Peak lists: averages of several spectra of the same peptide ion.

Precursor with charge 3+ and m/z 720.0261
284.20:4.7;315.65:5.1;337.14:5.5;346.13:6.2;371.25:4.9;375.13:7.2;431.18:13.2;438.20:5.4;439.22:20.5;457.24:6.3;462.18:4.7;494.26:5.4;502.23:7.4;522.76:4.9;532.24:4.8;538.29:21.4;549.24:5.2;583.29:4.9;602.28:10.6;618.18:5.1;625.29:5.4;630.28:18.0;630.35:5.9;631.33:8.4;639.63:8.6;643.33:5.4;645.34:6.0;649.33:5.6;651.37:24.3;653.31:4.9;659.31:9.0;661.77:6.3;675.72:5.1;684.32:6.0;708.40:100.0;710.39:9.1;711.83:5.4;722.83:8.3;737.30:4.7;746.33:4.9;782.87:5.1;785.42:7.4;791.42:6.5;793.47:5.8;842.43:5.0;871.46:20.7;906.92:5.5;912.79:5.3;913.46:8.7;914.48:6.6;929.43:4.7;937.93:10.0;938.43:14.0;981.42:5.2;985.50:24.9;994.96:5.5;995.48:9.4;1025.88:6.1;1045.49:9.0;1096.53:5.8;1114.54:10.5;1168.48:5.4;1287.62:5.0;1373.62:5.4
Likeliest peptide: VAIPDFAAGAMENYGLVTYR [99%]
Modifications: none | Molecular formula: C98H148N24O29S | Monoisotopic mass: 2157.0565 Da | Explained intensity: 55% | Residues the ladder does not order: V1-I3, P4-F6, T18-R20
Fragment matches:
284.20:4.7 "b3";315.65:5.1 "n/a";337.14:5.5 "n/a";346.13:6.2 "n/a";371.25:4.9 "n/a";375.13:7.2 "int MEN";431.18:13.2 "n/a";438.20:5.4 "n/a";439.22:20.5 "y3";457.24:6.3 "n/a";462.18:4.7 "n/a";494.26:5.4 "n/a";502.23:7.4 "int PDFAA";522.76:4.9 "n/a";532.24:4.8 "n/a";538.29:21.4 "y4";549.24:5.2 "y9-NH3++";583.29:4.9 "n/a";602.28:10.6 "n/a";618.18:5.1 "n/a";625.29:5.4 "n/a";630.28:18.0 "n/a";630.35:5.9 "n/a";631.33:8.4 "n/a";639.63:8.6 "n/a";643.33:5.4 "b6";645.34:6.0 "n/a";649.33:5.6 "n/a";651.37:24.3 "y5";653.31:4.9 "n/a";659.31:9.0 "n/a";661.77:6.3 "n/a";675.72:5.1 "n/a";684.32:6.0 "n/a";708.40:100.0 "y6";710.39:9.1 "n/a";711.83:5.4 "n/a";722.83:8.3 "y13++";737.30:4.7 "n/a";746.33:4.9 "n/a";782.87:5.1 "n/a";785.42:7.4 "b8";791.42:6.5 "n/a";793.47:5.8 "n/a";842.43:5.0 "b9";871.46:20.7 "y7";906.92:5.5 "n/a";912.79:5.3 "n/a";913.46:8.7 "b10";914.48:6.6 "b10 iso1";929.43:4.7 "y17-NH3++";937.93:10.0 "y17++";938.43:14.0 "y17++ iso1";981.42:5.2 "n/a";985.50:24.9 "y8";994.96:5.5 "n/a";995.48:9.4 "n/a";1025.88:6.1 "n/a";1045.49:9.0 "n/a";1096.53:5.8 "y9-H2O";1114.54:10.5 "y9";1168.48:5.4 "n/a";1287.62:5.0 "b13";1373.62:5.4 "y12"

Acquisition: Taxon: Zea mays. The fragmentation method was CID.